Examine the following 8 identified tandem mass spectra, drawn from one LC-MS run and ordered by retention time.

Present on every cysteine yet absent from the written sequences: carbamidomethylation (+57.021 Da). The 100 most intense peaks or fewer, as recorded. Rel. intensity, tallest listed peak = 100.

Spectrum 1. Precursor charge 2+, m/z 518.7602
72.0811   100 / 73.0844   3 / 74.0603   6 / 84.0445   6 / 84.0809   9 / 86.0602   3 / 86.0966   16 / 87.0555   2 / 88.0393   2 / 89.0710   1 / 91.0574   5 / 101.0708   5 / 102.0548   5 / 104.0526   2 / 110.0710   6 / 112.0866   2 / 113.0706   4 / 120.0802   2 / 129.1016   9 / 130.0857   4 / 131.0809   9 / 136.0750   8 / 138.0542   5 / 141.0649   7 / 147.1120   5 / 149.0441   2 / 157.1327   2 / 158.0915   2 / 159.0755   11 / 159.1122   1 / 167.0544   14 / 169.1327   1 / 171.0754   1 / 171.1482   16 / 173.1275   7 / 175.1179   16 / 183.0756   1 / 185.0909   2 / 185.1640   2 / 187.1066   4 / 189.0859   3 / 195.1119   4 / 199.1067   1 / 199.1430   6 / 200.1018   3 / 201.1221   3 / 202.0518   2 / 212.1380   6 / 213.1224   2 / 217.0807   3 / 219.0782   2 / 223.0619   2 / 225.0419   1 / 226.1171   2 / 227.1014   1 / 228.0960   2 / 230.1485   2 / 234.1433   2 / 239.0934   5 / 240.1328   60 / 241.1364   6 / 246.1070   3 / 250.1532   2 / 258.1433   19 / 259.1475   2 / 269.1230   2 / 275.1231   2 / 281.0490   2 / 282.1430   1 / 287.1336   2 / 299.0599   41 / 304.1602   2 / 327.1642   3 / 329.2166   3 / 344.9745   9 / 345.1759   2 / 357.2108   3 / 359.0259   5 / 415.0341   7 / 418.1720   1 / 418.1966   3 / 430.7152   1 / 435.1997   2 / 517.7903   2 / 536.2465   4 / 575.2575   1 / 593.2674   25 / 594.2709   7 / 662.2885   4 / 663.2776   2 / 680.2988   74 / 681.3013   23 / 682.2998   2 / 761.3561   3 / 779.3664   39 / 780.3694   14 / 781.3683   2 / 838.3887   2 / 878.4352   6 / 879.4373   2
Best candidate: GTVVSGTMER 0.99
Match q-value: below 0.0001
Protein's organism: Sparus aurata
Neutral mass: 1035.506 Da
Peak annotations: 72.0811 -> immonium V | 73.0844 -> immonium V isotope | 74.0603 -> immonium T | 84.0445 -> immonium E-H2O | 102.0548 -> immonium E | 104.0526 -> immonium M | 112.0866 -> immonium R-NH3 | 131.0809 -> a2 | 141.0649 -> b2-H2O | 158.0915 -> y1-NH3 | 159.0755 -> b2 | 159.1122 -> int. VS-CO | 171.1482 -> int. VV-CO | 173.1275 -> int. TV-CO | 175.1179 -> y1 | 187.1066 -> int. VS | 199.1430 -> int. VV | 201.1221 -> int. TV | 228.0960 -> int. SGT-H2O | 230.1485 -> a3 | 240.1328 -> b3-H2O | 241.1364 -> b3-H2O isotope | 246.1070 -> int. SGT | 258.1433 -> b3 | 259.1475 -> b3 isotope | 287.1336 -> y2-NH3 | 304.1602 -> y2 | 329.2166 -> a4 | 345.1759 -> int. VSGT | 357.2108 -> b4 | 418.1720 -> y3-NH3 | 430.7152 -> y8-H2O++ | 435.1997 -> y3 | 536.2465 -> y4 | 575.2575 -> y5-H2O | 593.2674 -> y5 | 594.2709 -> y5 isotope | 662.2885 -> y6-H2O | 663.2776 -> y6-NH3 | 680.2988 -> y6 | 681.3013 -> y6 isotope | 682.2998 -> y6 2nd isotope | 761.3561 -> y7-H2O | 779.3664 -> y7 | 780.3694 -> y7 isotope | 781.3683 -> y7 2nd isotope | 878.4352 -> y8 | 879.4373 -> y8 isotope

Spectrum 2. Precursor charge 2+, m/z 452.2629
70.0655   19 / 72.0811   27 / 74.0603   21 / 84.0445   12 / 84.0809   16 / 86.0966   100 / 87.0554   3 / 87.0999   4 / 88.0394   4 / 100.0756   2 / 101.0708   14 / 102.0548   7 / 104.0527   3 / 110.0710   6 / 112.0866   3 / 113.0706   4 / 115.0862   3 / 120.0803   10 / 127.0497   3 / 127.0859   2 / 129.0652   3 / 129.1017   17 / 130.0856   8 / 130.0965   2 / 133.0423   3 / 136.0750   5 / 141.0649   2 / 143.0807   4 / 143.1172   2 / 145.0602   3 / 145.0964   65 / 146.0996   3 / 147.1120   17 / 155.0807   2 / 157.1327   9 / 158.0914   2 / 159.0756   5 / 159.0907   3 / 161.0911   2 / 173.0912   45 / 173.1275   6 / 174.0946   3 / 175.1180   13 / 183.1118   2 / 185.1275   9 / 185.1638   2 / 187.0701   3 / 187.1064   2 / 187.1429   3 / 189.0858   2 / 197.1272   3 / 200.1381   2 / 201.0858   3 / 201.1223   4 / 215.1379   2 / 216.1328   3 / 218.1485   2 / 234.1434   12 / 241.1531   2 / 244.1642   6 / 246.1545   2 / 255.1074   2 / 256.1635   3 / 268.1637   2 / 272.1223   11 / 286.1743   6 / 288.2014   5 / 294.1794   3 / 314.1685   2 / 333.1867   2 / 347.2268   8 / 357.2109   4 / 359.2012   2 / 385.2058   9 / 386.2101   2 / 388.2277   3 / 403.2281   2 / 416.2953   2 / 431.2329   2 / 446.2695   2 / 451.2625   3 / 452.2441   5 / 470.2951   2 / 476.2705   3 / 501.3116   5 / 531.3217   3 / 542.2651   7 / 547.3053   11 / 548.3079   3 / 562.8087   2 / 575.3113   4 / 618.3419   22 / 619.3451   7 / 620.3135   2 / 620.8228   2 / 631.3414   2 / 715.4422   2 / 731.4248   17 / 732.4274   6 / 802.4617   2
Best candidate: TALAAEISK 0.99
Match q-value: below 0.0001
Protein's organism: Sparus aurata
Neutral mass: 902.511 Da
Peak annotations: 74.0603 -> a1 | 84.0445 -> immonium E-H2O | 84.0809 -> immonium K-NH3 | 86.0966 -> immonium L/I | 87.0999 -> immonium L/I isotope | 102.0548 -> immonium E | 115.0862 -> int. AA-CO | 129.1017 -> y1-H2O | 130.0856 -> y1-NH3 | 143.0807 -> int. AA | 145.0964 -> a2 | 146.0996 -> a2 isotope | 147.1120 -> y1 | 155.0807 -> b2-H2O | 157.1327 -> int. AL-CO | 173.0912 -> b2 | 173.1275 -> int. IS-CO | 174.0946 -> b2 isotope | 183.1118 -> int. IS-H2O | 185.1275 -> int. AL | 201.0858 -> int. AE | 201.1223 -> int. IS | 216.1328 -> y2-H2O | 234.1434 -> y2 | 256.1635 -> int. ALA | 268.1637 -> b3-H2O | 272.1223 -> int. AAE | 286.1743 -> b3 | 314.1685 -> int. AEI | 347.2268 -> y3 | 357.2109 -> b4 | 385.2058 -> int. LAAE | 386.2101 -> int. LAAE isotope | 476.2705 -> y4 | 547.3053 -> y5 | 548.3079 -> y5 isotope | 618.3419 -> y6 | 619.3451 -> y6 isotope | 731.4248 -> y7 | 732.4274 -> y7 isotope | 802.4617 -> y8

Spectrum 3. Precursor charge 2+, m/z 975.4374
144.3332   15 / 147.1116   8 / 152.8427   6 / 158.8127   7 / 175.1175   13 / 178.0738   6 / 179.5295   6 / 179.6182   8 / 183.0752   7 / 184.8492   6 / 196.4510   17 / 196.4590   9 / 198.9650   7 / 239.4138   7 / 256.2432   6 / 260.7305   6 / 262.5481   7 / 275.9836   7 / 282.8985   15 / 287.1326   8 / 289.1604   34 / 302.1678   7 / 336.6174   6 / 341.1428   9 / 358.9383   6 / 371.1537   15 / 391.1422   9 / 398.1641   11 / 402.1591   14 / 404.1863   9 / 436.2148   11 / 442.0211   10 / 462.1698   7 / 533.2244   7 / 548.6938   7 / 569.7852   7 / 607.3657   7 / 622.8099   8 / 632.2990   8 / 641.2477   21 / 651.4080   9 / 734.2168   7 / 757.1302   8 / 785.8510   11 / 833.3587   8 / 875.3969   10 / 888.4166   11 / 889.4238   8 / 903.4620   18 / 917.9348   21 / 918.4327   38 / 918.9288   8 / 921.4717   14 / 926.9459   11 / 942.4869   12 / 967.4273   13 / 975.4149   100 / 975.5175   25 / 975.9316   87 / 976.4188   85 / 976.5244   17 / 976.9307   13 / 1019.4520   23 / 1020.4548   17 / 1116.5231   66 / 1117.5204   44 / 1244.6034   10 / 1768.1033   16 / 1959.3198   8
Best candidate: [Acetyl]-ASTSDSDKPSVSNVEDNR 0.99
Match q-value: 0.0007
Protein's organism: Sparus aurata
Neutral mass: 1948.860 Da
Peak annotations: 175.1175 -> y1 | 183.0752 -> b2-H2O | 289.1604 -> y2 | 371.1537 -> b4-H2O | 391.1422 -> int. STSD | 404.1863 -> y3 | 533.2244 -> y4 | 622.8099 -> y11++ | 632.2990 -> y5 | 833.3587 -> y7 | 875.3969 -> y16++ | 1019.4520 -> y9 | 1020.4548 -> y9 isotope | 1116.5231 -> y10 | 1117.5204 -> y10 isotope | 1244.6034 -> y11

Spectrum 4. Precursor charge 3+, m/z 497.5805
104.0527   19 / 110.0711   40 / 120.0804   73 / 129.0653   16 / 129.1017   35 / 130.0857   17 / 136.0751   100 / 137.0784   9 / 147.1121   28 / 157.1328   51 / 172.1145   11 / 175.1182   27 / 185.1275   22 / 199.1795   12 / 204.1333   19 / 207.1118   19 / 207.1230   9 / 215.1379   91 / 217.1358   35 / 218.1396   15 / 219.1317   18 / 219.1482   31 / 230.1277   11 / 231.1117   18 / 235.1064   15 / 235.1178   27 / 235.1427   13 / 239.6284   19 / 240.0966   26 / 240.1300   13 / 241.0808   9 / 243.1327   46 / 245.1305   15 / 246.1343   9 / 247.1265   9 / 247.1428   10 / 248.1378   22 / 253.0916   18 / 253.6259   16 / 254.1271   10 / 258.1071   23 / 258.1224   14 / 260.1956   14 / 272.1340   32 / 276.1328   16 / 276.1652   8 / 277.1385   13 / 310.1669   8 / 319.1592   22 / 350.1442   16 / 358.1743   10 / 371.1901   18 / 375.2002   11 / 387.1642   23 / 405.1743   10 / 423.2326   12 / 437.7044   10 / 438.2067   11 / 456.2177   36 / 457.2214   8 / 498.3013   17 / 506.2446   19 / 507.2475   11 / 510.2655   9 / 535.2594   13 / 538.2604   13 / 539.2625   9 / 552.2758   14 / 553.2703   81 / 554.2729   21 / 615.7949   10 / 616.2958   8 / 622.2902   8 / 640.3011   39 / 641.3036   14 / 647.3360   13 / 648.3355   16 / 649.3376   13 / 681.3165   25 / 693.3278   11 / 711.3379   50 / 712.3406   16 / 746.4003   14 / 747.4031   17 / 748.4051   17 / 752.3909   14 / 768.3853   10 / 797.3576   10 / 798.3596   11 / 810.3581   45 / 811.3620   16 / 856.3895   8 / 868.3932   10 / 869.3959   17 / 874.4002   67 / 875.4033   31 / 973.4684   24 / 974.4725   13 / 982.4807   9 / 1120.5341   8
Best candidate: IEQFVYASPHDGK 0.99
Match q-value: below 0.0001
Protein's organism: Sparus aurata
Neutral mass: 1489.720 Da
Peak annotations: 110.0711 -> immonium H | 120.0804 -> immonium F | 129.1017 -> y1-H2O | 130.0857 -> y1-NH3 | 136.0751 -> immonium Y | 137.0784 -> immonium Y isotope | 147.1121 -> y1 | 204.1333 -> y2 | 207.1118 -> int. YA-CO | 207.1230 -> int. PH-CO | 215.1379 -> a2 | 219.1482 -> int. FV-CO | 235.1064 -> int. YA | 235.1178 -> int. PH | 240.0966 -> int. EQ-H2O | 243.1327 -> b2 | 247.1428 -> int. FV | 248.1378 -> int. QF-CO | 253.0916 -> int. HD | 258.1071 -> int. EQ | 276.1328 -> int. QF | 319.1592 -> y3 | 350.1442 -> int. PHD | 371.1901 -> b3 | 375.2002 -> int. QFV | 387.1642 -> int. EQF-H2O | 405.1743 -> int. EQF | 437.7044 -> y8++ | 438.2067 -> y4-H2O | 456.2177 -> y4 | 457.2214 -> y4 isotope | 535.2594 -> y5-H2O | 538.2604 -> int. QFVY | 539.2625 -> int. QFVY isotope | 553.2703 -> y5 | 554.2729 -> y5 isotope | 615.7949 -> y11-H2O++ | 616.2958 -> y11-H2O++ isotope | 622.2902 -> y6-H2O | 640.3011 -> y6 | 641.3036 -> y6 isotope | 693.3278 -> y7-H2O | 711.3379 -> y7 | 712.3406 -> y7 isotope | 856.3895 -> y8-H2O | 874.4002 -> y8 | 875.4033 -> y8 isotope | 973.4684 -> y9 | 974.4725 -> y9 isotope | 1120.5341 -> y10

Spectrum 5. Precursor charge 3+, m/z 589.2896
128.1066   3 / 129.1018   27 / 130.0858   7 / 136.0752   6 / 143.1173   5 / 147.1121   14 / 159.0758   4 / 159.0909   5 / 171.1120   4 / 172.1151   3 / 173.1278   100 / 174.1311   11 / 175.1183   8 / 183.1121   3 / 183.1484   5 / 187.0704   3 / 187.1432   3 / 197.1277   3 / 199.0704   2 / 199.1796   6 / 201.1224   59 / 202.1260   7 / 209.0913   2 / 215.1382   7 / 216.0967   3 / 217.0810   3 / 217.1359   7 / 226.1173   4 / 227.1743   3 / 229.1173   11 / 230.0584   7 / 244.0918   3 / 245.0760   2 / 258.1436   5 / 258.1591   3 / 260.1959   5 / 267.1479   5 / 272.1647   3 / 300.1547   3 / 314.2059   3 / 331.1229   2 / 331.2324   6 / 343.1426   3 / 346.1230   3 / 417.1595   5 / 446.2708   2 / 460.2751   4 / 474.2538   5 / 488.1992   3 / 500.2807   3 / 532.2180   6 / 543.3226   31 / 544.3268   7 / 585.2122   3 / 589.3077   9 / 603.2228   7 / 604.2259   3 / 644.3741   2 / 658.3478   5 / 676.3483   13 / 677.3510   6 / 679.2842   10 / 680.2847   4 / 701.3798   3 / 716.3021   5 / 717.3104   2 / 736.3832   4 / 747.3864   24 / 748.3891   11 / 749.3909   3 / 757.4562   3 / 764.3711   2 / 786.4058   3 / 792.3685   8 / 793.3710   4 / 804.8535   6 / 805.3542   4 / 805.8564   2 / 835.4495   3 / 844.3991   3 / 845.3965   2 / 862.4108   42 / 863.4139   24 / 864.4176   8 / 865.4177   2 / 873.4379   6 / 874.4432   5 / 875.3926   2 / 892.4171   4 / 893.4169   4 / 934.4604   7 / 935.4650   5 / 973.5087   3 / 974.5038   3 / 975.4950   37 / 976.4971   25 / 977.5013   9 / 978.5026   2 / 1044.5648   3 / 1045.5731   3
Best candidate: ERMDFLTSQDPAVTR 0.90
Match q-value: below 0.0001
Protein's organism: Sparus aurata
Neutral mass: 1764.847 Da
Peak annotations: 175.1183 -> y1 | 272.1647 -> y5++ | 446.2708 -> y4 | 532.2180 -> b4 | 543.3226 -> y5 | 544.3268 -> y5 isotope | 658.3478 -> y6 | 679.2842 -> b5 | 680.2847 -> b5 isotope | 764.3711 -> a6 | 786.4058 -> y7 | 792.3685 -> b6 | 793.3710 -> b6 isotope | 865.4177 -> a7 | 873.4379 -> y8 | 874.4432 -> y8 isotope | 893.4169 -> b7

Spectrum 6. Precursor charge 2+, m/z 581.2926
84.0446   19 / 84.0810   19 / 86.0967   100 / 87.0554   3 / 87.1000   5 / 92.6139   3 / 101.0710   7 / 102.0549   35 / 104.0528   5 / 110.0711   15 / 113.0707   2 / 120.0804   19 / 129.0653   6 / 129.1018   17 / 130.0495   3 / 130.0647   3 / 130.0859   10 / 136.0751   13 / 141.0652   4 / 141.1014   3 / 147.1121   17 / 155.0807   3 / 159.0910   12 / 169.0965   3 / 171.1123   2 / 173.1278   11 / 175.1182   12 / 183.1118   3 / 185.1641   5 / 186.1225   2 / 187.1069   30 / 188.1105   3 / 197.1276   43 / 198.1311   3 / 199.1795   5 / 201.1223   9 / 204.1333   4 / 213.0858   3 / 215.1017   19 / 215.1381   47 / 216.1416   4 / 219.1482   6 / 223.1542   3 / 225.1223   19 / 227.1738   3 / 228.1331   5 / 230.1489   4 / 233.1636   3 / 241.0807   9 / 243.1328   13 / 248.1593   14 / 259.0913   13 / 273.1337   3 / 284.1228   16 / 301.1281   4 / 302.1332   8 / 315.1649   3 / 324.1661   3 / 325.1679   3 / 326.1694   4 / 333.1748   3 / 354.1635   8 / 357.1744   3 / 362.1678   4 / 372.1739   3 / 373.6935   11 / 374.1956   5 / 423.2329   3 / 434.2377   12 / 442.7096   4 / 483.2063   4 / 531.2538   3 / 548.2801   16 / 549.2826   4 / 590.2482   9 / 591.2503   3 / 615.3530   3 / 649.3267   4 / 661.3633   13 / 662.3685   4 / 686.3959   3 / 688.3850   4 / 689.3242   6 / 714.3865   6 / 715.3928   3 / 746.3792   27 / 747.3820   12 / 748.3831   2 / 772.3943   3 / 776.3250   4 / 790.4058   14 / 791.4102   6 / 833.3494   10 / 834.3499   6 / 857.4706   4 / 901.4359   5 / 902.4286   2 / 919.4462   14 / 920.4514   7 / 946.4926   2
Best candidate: ELEELNWTK 0.99
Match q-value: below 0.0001
Protein's organism: Sparus aurata
Neutral mass: 1160.571 Da
Peak annotations: 84.0446 -> immonium E-H2O | 84.0810 -> immonium K-NH3 | 86.0967 -> immonium L/I | 87.0554 -> immonium N | 87.1000 -> immonium L/I isotope | 102.0549 -> a1 | 129.1018 -> y1-H2O | 130.0859 -> y1-NH3 | 147.1121 -> y1 | 159.0910 -> immonium W | 215.1381 -> a2 | 216.1416 -> a2 isotope | 225.1223 -> b2-H2O | 228.1331 -> int. LN | 230.1489 -> y2-H2O | 241.0807 -> int. EE-H2O | 243.1328 -> b2 | 248.1593 -> y2 | 259.0913 -> int. EE | 273.1337 -> int. NW-CO | 301.1281 -> int. NW | 354.1635 -> b3-H2O | 357.1744 -> int. ELN | 372.1739 -> b3 | 434.2377 -> y3 | 483.2063 -> b4-H2O | 531.2538 -> y4-NH3 | 548.2801 -> y4 | 549.2826 -> y4 isotope | 661.3633 -> y5 | 662.3685 -> y5 isotope | 772.3943 -> y6-H2O | 790.4058 -> y6 | 791.4102 -> y6 isotope | 901.4359 -> y7-H2O | 919.4462 -> y7 | 920.4514 -> y7 isotope

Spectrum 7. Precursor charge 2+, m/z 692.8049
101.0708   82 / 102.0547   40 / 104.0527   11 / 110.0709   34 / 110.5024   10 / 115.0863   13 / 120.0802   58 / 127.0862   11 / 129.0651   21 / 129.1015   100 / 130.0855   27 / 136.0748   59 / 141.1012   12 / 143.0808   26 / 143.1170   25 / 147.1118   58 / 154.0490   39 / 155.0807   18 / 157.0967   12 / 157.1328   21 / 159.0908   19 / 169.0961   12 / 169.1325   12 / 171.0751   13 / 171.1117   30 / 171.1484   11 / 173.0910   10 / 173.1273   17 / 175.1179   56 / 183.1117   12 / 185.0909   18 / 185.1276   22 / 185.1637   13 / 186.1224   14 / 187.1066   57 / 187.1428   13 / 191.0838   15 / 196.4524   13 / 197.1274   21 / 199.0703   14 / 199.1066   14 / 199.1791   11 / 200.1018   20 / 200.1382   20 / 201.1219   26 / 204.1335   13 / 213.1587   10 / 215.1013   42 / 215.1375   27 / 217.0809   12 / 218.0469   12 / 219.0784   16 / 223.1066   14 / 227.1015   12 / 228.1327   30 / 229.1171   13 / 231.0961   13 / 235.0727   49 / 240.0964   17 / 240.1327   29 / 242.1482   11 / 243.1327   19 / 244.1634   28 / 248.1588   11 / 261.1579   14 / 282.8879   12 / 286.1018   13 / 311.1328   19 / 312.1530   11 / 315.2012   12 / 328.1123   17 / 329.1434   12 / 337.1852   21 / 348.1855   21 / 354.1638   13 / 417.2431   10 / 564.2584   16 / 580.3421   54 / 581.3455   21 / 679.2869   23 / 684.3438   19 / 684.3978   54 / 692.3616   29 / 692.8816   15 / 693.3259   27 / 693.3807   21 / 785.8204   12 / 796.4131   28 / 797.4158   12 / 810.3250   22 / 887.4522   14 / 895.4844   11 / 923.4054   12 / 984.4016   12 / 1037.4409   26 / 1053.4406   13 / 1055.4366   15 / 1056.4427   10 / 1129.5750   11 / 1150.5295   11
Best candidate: SM[Oxidation]INLMDTDGSGK 0.99
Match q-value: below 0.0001
Neutral mass: 1383.595 Da
Peak annotations: 104.0527 -> immonium M | 129.1015 -> y1-H2O | 130.0855 -> y1-NH3 | 147.1118 -> y1 | 171.0751 -> b2-CH4SO | 186.1224 -> y2-H2O | 187.1066 -> y2-NH3 | 204.1335 -> y2 | 235.0727 -> b2 | 348.1855 -> y4 | 564.2584 -> y6 | 679.2869 -> y7 | 810.3250 -> y8 | 923.4054 -> y9 | 1150.5295 -> y11

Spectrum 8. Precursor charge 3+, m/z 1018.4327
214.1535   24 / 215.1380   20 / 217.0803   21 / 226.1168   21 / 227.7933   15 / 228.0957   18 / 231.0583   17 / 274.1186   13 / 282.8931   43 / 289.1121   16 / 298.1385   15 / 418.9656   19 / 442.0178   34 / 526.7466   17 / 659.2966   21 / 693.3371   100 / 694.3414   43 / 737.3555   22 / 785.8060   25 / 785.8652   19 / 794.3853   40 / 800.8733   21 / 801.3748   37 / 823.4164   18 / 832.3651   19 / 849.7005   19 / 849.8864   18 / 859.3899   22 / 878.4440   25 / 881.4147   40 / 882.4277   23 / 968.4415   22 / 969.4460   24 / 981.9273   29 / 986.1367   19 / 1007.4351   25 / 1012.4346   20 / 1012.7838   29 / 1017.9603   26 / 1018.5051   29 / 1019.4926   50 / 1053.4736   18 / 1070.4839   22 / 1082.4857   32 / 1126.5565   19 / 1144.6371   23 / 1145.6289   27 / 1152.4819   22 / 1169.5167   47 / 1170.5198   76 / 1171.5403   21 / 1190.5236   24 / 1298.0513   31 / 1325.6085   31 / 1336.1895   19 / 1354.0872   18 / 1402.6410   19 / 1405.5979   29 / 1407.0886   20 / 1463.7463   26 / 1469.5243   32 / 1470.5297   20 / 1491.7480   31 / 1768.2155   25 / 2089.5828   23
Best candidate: ASSFLEEDDDDEDIFGVSNSSTPSSTSSK 0.90
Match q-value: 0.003
Protein's organism: Sparus aurata
Neutral mass: 3052.276 Da
Peak annotations: 228.0957 -> b3-H2O | 289.1121 -> int. SNS | 693.3371 -> y7 | 694.3414 -> y7 isotope | 794.3853 -> y8 | 881.4147 -> y9 | 968.4415 -> y10 | 969.4460 -> y10 isotope | 1012.4346 -> p-H2O+++ | 1082.4857 -> y11 | 1152.4819 -> y12-NH3 | 1169.5167 -> y12 | 1325.6085 -> y14

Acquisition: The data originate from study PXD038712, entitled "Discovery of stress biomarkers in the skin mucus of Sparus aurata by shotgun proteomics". The sample comes from Sparus aurata. Sample conditions: material: skin mucus; treatment: repeated net-handling. Cleaved with trypsin. Spectrometer: Q Exactive.